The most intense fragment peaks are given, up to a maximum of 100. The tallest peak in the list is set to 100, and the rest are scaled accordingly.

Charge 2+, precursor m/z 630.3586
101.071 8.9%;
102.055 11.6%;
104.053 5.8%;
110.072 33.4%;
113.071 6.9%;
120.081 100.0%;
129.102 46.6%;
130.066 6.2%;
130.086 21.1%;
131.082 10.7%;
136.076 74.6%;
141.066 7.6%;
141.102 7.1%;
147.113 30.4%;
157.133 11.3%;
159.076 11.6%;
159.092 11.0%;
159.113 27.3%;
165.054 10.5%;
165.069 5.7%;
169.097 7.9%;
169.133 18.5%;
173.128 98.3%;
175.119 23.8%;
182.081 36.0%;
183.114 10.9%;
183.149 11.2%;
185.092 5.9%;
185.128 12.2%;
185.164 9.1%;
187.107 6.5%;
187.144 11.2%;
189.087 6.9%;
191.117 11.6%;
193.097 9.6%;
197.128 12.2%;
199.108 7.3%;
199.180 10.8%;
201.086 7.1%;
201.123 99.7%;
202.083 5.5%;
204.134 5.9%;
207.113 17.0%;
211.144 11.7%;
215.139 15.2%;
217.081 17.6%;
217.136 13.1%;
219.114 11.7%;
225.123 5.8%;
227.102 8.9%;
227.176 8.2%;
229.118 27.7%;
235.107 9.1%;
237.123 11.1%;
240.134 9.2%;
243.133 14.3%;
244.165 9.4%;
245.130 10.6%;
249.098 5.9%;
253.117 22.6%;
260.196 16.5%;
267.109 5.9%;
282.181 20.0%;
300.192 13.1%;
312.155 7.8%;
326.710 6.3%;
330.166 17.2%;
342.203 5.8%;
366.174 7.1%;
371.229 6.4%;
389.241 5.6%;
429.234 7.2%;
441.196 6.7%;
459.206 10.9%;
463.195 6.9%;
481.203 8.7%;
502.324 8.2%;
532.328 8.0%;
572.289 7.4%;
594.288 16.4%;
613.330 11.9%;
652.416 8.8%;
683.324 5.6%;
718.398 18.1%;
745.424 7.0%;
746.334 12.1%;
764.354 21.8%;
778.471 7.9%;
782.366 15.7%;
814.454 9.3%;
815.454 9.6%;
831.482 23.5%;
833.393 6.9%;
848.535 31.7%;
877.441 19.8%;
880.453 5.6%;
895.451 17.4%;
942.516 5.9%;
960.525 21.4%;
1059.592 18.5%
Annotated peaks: 102.055 imm(E), 129.102 y1-H2O, 130.086 y1-NH3, 147.113 y1, 173.128 a2, 183.114 b2-H2O, 201.123 b2, 260.196 y2, 282.181 b3-H2O, 300.192 b3, 312.155 internal ELS-H2O, 330.166 internal ELS, 342.203 internal LVE, 371.229 y3-H2O, 389.241 y3, 429.234 b4, 459.206 internal ELSE, 502.324 y4, 718.398 y6, 814.454 y7-NH3, 815.454 y7-NH3 isotope, 831.482 y7, 942.516 y8-H2O, 960.525 y8, 1059.592 y9
Best candidate: SLVELSELEIK
Assignment confidence: firm, 99%
Close rivals: none in contention
Molecular formula: C56H98N12O20; Calculated monoisotopic mass: 1258.7020 Da; Mass error: +0.5 ppm; Bond coverage: 8 of 10; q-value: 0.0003; Taxon: Drosophila melanogaster; Precursor neutral mass: 1258.703 Da; Residues whose order the peaks leave open: S1-L2, S6-E7

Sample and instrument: The sample analysed here came from Drosophila melanogaster. The proteins had been digested by trypsin. Fragment spectra were generated by HCD and measured on Q Exactive.